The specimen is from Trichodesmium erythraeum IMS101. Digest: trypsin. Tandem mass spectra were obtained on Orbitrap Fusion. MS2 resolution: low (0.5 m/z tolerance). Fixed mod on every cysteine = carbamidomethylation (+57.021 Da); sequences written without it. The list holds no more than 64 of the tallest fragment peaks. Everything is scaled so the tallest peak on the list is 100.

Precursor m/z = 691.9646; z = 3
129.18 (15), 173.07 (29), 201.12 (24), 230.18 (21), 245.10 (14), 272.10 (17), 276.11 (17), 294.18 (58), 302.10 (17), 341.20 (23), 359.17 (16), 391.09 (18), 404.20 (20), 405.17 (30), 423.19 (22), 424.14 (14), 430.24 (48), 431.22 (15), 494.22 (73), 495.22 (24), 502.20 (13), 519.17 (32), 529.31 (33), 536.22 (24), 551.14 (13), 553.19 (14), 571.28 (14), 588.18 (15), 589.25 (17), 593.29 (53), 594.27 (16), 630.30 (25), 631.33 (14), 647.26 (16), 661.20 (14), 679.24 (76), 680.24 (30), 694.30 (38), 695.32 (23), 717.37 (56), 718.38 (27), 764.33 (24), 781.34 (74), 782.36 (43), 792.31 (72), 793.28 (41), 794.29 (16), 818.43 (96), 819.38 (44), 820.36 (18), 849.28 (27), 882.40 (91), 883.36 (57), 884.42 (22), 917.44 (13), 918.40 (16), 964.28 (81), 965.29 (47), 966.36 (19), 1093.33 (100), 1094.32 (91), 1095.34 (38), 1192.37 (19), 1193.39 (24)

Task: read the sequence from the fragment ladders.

For precursor m/z 691.9646 and charge 3+: neutral mass 2072.872 Da.

The y ions, taken from the C-terminus, build up from water plus a proton (19.018):
y2 294.18: +275.16 = a mass that would fit C(+57.02) + D, or F + K/Q, or K/Q + M(+15.99)
y3 423.19: +129.01 = E
y4 494.22: +71.03 = A
y5 593.29: +99.07 = V
y6 694.30: +101.01 = T
y7 781.34: +87.04 = S
y8 882.40: +101.06 = T
Final y -> MH+: 1191.48 = a gap (residues unknown)

For the b series, read from the N-terminus and start from a proton (1.007):
b 404.20: +403.19 = a gap (residues unknown)
b 519.17: +114.97 = D
b 679.24: +160.07 = C(+57.02)
b 792.31: +113.07 = L/I
b 849.28: +56.97 = G
b 1093.33: +244.05 = a mass that would fit D + E, or F + P, or L/I + M, or M(+15.99) + P
b 1192.37: +99.04 = V

Partial sequence: <gap 403.19>DCLG<gap 244.05>VTSTVAE<gap 275.16>. Read L as L or I.

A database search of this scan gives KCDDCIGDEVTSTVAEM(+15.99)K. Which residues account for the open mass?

403.19 = KC(+57.02)D (calculated 403.153)
244.05 = DE (calculated 244.070)
275.16 = M(+15.99)K (calculated 275.130)
The peptide's calculated mass is 2072.870 Da.

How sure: 99%
Peak annotations: 294.18: y2; 423.19: y3; 494.22: y4; 593.29: y5; 694.30: y6; 781.34: y7; 882.40: y8; 404.20: b3; 519.17: b4; 679.24: b5; 792.31: b6; 849.28: b7; 1093.33: b9; 1192.37: b10; 647.26: b11++; 129.18: y1-H2O; 276.11: y2-H2O; 405.17: y3-H2O; 272.10: b2-NH3; 502.20: b4-NH3; 661.20: b5-H2O; 588.18: b10-NH3++ or b10-H2O++; 764.33: y7-NH3 or a6; 964.28: b8 or b17++; 495.22: y4 isotope; 594.27: y5 isotope; 680.24: b5 isotope; 695.32: y6 isotope; 782.36: y7 isotope; 793.28: b6 isotope; 883.36: y8 isotope